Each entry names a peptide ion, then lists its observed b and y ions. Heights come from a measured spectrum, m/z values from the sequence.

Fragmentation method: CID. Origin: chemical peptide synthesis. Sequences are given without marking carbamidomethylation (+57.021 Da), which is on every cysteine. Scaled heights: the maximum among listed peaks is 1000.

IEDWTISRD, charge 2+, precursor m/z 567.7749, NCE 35
501.256:1000 b8++
892.416:380 y7
591.310:210 y5
490.262:190 y4
377.178:170 y3
544.240:130 b4
243.134:100 b2
511.233:100 y8++
777.389:100 y6
358.161:80 b3
758.372:80 b6
645.288:60 b5
290.146:50 y2
1021.458:40 y8
845.404:20 b7
1001.505:20 b8
389.198:10 y6++

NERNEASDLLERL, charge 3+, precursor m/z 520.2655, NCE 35
530.330:1000 y4
714.317:830 b6
417.246:770 y3
571.775:430 b10++
458.759:410 y8++
643.279:240 b5
357.662:170 b6++
845.473:150 y7
916.375:140 b8
322.211:120 y5++
401.178:120 b7++
758.441:120 y6
658.352:110 y11++
288.203:90 y2
423.240:90 y7++
636.297:90 b11++
722.873:80 y12++
265.668:50 y4++
379.724:50 y6++
801.349:50 b7
244.093:40 b2
400.194:40 b3
1029.460:40 b9
514.237:20 b4
580.301:20 y10++

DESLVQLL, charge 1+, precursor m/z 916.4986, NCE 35
785.404:1000 b7
672.429:180 y6
544.261:130 b5
373.245:50 y3
445.193:30 b4
472.313:30 y4
585.397:20 y5
801.472:10 y7

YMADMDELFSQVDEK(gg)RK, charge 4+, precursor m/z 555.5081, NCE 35
625.828:1000 y9++
856.285:310 b7
417.554:280 y9+++
455.249:190 y10+++
682.370:190 y10++
536.606:120 y12+++
508.778:100 y7++
746.891:100 y11++
969.369:100 b8
642.307:90 y15+++
727.243:90 b6
674.394:70 y4
444.749:60 y6++
481.175:50 b4
612.216:50 b5
295.111:30 b2
789.421:30 y5
804.405:30 y12++
337.701:20 y4++
368.532:20 y8+++
395.214:20 y5++
498.263:20 y11+++
545.352:20 y3
580.286:20 y13+++
685.987:20 y16+++
691.640:20 b16+++
888.490:20 y6
366.148:10 b3
618.628:10 y14+++

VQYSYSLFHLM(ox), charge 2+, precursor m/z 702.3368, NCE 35
1176.539:1000 y9
1013.476:420 y8
763.381:370 y6
228.134:250 b2
563.265:250 y4
926.444:240 y7
676.349:160 y5
391.198:150 b3
619.814:150 b10++
652.803:150 y10++
416.196:140 y3
641.293:120 b5
588.773:100 y9++
478.230:70 b4
1125.536:70 b9
1238.620:70 b10
279.137:60 y2
988.477:50 b8
841.409:40 b7
507.242:20 y8++
728.325:20 b6
463.726:10 y7++

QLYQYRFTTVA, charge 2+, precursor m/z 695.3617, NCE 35
650.838:1000 b10++
574.790:609 y9++
601.304:500 b9++
1148.573:297 y9
857.452:203 y7
1100.552:172 b8
985.510:141 y8
1201.600:141 b9
405.213:94 b3
533.272:94 b4
852.436:94 b6
550.780:78 b8++
242.150:62 b2
999.505:62 b7
290.171:47 y3
538.287:47 y5
391.219:31 y4
631.332:16 y10++

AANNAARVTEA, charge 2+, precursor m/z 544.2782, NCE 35
499.754:1000 b10++
869.459:430 b9
768.411:270 b8
646.352:250 y6
442.204:150 b5
435.233:140 b9++
669.343:140 b7
473.241:130 y9++
513.242:100 b6
575.315:100 y5
320.145:80 y3
419.214:70 y4
717.389:70 y7
219.098:60 y2
371.167:50 b4
508.760:30 y10++
831.432:30 y8
384.709:20 b8++
945.475:20 y9
257.124:10 b3

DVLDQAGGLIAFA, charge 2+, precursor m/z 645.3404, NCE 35
1053.557:1000 b11
982.520:369 b10
719.409:348 y8
571.272:326 b5
962.494:261 y10
308.160:239 y3
237.123:217 y2
591.350:217 y6
847.467:196 y9
869.436:174 b9
443.214:152 b4
215.103:109 b2
421.245:109 y4
534.329:109 y5
328.187:87 b3
756.352:65 b8
699.331:43 b7
1075.578:43 y11

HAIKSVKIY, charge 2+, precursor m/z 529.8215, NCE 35
439.285:1000 b8++
382.742:260 b7++
425.773:260 y7++
209.103:130 b2
850.540:120 y7
764.478:90 b7
182.081:80 y1
295.165:70 y2
636.383:60 b6
737.456:60 y6
322.187:50 b3
877.562:40 b8
921.577:40 y8
423.260:30 y3
461.292:30 y8++
609.361:30 y5
450.282:20 b4

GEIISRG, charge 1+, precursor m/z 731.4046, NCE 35
545.341:1000 y5
656.373:270 b6
300.155:200 b3
674.383:100 y6
413.239:50 b4
500.271:30 b5
319.172:20 y3
432.257:20 y4

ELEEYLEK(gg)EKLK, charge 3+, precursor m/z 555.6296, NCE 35
647.356:1000 y9++
582.835:910 y8++
711.877:380 y10++
501.219:300 b4
444.761:210 y6++
703.346:150 b10++
259.171:130 y4++
380.240:110 y5++
517.334:100 y4
759.472:90 y5
639.298:70 b9++
777.367:60 b6
260.197:50 y2
243.134:40 b2
372.177:40 b3
768.419:40 y11++
388.292:30 y3
574.777:30 b8++
194.650:20 y3++
664.282:20 b5
888.515:10 y6

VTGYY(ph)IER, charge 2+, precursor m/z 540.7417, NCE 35
880.360:1000 y6
491.208:550 y7++
440.684:470 y6++
660.275:230 y4
201.123:170 b2
823.339:90 y5
981.408:80 y7
417.246:50 y3
421.208:50 b4
304.162:30 y2
664.238:30 b5
906.365:30 b7
175.119:20 y1
412.173:20 y5++
777.322:10 b6

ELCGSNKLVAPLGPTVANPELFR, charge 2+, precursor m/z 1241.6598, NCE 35
1410.774:1000 y13
1481.811:730 y14
1580.880:260 y15
1072.546:250 b10
1200.637:250 y11
1001.508:220 b9
1693.964:130 y16
1143.616:120 y10
1177.138:120 y22++
661.261:110 b6
846.447:100 y7
902.440:90 b8
1120.596:90 y21++
670.356:60 b13++
775.410:60 y6
1821.953:60 b18
1040.581:50 y20++
1313.721:50 y12
847.485:40 y16++
1282.682:40 b12
789.356:30 b7
911.533:30 y17++
945.515:30 y8
1169.598:30 b11
1339.704:30 b13
960.006:20 b19++
1024.528:20 b20++
1636.873:20 b16
1707.910:20 b17
435.271:10 y3
600.822:10 y11++
968.554:10 y18++
1012.070:10 y19++
1046.563:10 y9
1154.604:10 b22++